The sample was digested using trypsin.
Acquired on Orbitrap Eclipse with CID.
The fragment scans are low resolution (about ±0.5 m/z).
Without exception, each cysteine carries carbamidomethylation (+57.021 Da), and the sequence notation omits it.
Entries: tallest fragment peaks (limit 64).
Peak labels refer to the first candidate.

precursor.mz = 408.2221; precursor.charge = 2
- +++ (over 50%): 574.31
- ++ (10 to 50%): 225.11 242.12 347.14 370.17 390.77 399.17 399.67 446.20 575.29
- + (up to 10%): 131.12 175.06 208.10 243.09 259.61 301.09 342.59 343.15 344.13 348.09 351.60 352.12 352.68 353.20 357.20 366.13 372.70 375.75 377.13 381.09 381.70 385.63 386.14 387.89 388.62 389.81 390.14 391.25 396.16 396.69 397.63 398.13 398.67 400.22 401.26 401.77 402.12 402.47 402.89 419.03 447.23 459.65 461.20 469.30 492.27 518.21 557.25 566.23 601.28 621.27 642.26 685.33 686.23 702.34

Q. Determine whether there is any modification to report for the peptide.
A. No modifications to list.

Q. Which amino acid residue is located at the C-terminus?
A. That is arginine (R).

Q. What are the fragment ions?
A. 574.31 is y5+, 242.12 is b2+, 446.20 is y4+, 347.14 is y3+, 575.29 is y5+ isotope, 370.17 is b3+, 399.17 is precursor-H2O++, 225.11 is b2-NH3+, 351.60 is y6++, 469.30 is b4+, 702.34 is y6+, 557.25 is y5-NH3+, 175.06 is y1+, 447.23 is y4+ isotope, 353.20 is b3-NH3+, 685.33 is y6-NH3+

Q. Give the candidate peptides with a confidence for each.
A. {"IQQVGDR": "secure, 99%"}

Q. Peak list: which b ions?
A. b2, b3 and b4.